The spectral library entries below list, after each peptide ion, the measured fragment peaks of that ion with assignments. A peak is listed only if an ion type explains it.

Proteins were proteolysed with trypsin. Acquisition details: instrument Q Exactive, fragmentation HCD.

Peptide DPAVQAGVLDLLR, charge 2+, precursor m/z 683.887
101.071 21 <Imm-Q>
143.117 26 <internal AV-CO>
171.112 8 <internal AV>
175.118 37 <y1>
185.091 9 <a2>
213.085 27 <b2>
228.133 18 <internal VQ>
284.123 100 <b3>
288.202 16 <y2>
383.191 31 <b4>
582.284 17 <b6>
785.490 34 <y7>
856.520 43 <y8>
967.544 13 <y9-NH3>
984.583 71 <y9>
1083.635 19 <y10>
Estimated probability: 99%